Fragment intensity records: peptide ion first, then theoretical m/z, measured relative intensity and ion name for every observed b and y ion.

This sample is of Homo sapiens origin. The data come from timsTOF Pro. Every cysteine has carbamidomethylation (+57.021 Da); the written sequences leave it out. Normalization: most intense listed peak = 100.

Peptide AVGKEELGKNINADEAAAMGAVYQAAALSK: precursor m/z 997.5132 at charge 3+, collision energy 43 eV
'513.7825': 77 b10^2+
'560.3402': 7 y6
'627.3461': 35 b12^2+
'688.3988': 36 y7
'720.3781': 60 b14^2+
'727.3985': 73 b7
'776.3954': 60 y16^2+
'784.8994': 93 b15^2+
'820.4179': 93 b16^2+
'851.4622': 77 y8
'855.9365': 57 b17^2+
'891.4550': 83 b18^2+
'950.5306': 80 y9
'1021.0046': 100 b21^2+
'1021.5677': 57 y10
'1070.5388': 62 b22^2+
'1078.5891': 46 y11
'1280.6667': 28 y13
'1324.7219': 9 b13

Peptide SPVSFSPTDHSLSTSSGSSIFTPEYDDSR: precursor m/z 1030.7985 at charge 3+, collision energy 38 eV
'518.2609': 47 b5
'605.2930': 91 b6
'722.3412': 67 b14^2+
'780.8442': 82 y14^2+
'837.8839': 53 b17^2+
'881.3635': 72 y7
'881.4000': 90 b18^2+
'982.4113': 63 y8
'1054.9922': 83 b21^2+
'1105.5160': 100 b22^2+
'1129.4796': 50 y9

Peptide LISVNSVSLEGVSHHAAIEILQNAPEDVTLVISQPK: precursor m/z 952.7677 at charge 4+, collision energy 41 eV
'372.2242': 57 y3
'572.3402': 55 y5
'663.3692': 74 y12^2+
'671.4086': 81 y6
'698.8878': 6 y13^2+
'713.4192': 76 b7
'784.4927': 39 y7
'851.4496': 53 b17^2+
'885.5404': 51 y8
'907.9916': 39 b18^2+
'1042.5779': 23 b10
'1085.5969': 71 b21^2+
'1149.6262': 100 b22^2+
'1206.6477': 40 b23^2+
'1242.1663': 62 b24^2+
'1325.7311': 44 y12
'1512.7855': 15 b29^2+

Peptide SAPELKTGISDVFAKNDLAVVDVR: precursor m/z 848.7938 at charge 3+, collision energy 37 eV
'274.1874': 44 y2
'385.1718': 57 b4
'488.2827': 46 y4
'550.2852': 67 b11^2+
'564.8222': 39 y10^2+
'600.3408': 57 y11^2+
'626.3508': 52 b6
'658.3882': 68 y6
'723.4092': 68 y13^2+
'727.3985': 74 b7
'886.4993': 62 y8
'887.4545': 48 b17^2+
'909.4915': 91 y17^2+
'943.9965': 61 b18^2+
'960.0153': 59 y18^2+
'984.5360': 22 b10
'1000.5422': 54 y9
'1024.0627': 68 y19^2+
'1128.6372': 85 y10
'1136.0970': 100 b22^2+
'1145.1261': 35 y21^2+
'1193.6525': 54 y22^2+
'1198.6313': 43 b12
'1416.7369': 18 b14

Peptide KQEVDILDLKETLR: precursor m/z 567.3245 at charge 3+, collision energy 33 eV
'288.2030': 41 y2
'323.6978': 59 y5^2+
'485.2718': 29 b4
'518.2933': 70 y4
'600.2988': 41 b5
'608.3508': 59 y10^2+
'646.3882': 100 y5
'657.8850': 44 y11^2+
'713.3828': 33 b6
'722.4063': 50 y12^2+
'759.4723': 19 y6
'826.4669': 9 b7
'874.4993': 46 y7
'987.5833': 23 y8
'1054.5779': 25 b9
'1100.6674': 13 y9

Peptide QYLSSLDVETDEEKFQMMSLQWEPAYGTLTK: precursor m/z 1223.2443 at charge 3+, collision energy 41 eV
'248.1605': 73 y2
'405.2133': 59 b3
'462.2922': 51 y4
'519.3137': 72 y5
'647.3273': 100 y11^2+
'807.3883': 47 b7
'850.4669': 85 y8
'906.4567': 57 b8
'1087.9846': 57 b18^2+
'1131.5007': 65 b19^2+
'1188.0427': 53 b20^2+
'1252.0720': 72 b21^2+
'1293.6473': 34 y11
'1380.6166': 60 b12
'1493.7634': 9 y13

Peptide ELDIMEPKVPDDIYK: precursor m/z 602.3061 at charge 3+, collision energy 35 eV
'537.7951': 100 y9^2+
'538.2872': 83 y4
'750.3668': 35 y6
'781.8922': 67 y13^2+
'849.4352': 51 y7
'977.5302': 58 y8
'1074.5830': 20 y9
'1203.6256': 46 y10

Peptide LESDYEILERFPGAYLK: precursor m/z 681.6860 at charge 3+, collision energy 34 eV
'260.1969': 68 y2
'423.2602': 72 y3
'476.2742': 100 y8^2+
'653.8795': 86 y11^2+
'718.4008': 89 y12^2+
'795.4399': 10 y7
'799.9325': 8 y13^2+
'857.4460': 12 y14^2+
'900.9620': 39 y15^2+
'948.9725': 63 b16^2+
'965.4833': 86 y16^2+
'1080.5836': 65 y9